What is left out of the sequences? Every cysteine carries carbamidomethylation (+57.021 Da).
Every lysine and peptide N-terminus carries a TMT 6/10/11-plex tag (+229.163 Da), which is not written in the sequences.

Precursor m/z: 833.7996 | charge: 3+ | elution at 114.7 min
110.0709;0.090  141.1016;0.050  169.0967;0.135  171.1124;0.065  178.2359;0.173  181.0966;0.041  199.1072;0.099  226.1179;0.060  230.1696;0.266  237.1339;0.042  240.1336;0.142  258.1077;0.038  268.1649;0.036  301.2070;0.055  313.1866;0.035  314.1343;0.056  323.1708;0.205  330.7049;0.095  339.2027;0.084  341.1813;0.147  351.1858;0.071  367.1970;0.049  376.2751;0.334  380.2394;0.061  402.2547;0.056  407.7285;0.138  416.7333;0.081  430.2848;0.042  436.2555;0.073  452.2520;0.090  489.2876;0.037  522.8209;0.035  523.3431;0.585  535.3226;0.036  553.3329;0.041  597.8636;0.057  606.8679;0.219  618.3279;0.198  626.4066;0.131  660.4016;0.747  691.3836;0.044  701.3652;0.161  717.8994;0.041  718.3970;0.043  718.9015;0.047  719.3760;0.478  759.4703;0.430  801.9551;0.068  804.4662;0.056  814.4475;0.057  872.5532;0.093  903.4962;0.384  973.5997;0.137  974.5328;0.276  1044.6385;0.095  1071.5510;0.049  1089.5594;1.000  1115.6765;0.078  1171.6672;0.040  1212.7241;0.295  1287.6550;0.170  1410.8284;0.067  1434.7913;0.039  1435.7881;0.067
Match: ATSETLAADPTPAATIVHFK
Estimated confidence: firm
Modified residues: only the fixed ones
Molecular formula: C107[13C]8H185N25[15N]2O34
Calculated mass: 2498.3786 Da
Backbone bonds with an ion: 17 of 19
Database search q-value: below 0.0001
Protein: Tensin 1 (TNS1, A0ABI7Y9K7)
Location: 1787-1806
Organism: Felis catus
Measured neutral mass: 2498.377 Da
Stretches of unproven order: L6-A7, P10-T11
Matched peaks:
110.0709,immonium H
141.1016,internal-PA-28
169.0967,internal-PA
171.1124,internal-PT-28
181.0966,internal-PT-18
199.1072,internal-PT
230.1696,tag ion
237.1339,internal-VH
240.1336,internal-PAA
258.1077,internal-AAD
301.2070,b1
314.1343,internal-DPT
330.7049,y3^2
341.1813,internal-TPAA
367.1970,internal-PTPA
376.2751,y1
380.2394,y4^2
402.2547,b2
489.2876,b3
522.8209,y7^2
523.3431,y2
553.3329,internal-PAATIV
597.8636,y9-18^2
606.8679,y9^2
618.3279,b4
660.4016,y3
691.3836,a5
701.3652,b5-18
719.3760,b5
759.4703,y4
814.4475,b6-18
872.5532,y5
903.4962,b7
973.5997,y6
974.5328,b8
1044.6385,y7
1071.5510,b9-18
1089.5594,b9
1115.6765,y8
1212.7241,y9
1287.6550,b11
1410.8284,y11

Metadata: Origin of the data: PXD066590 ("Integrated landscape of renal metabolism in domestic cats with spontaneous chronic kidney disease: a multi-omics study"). In terms of species, the sample is from Felis catus. Recorded for this sample: material: kidney cortex. The enzyme used for digestion was trypsin. For these measurements the instrument was Orbitrap Fusion Lumos.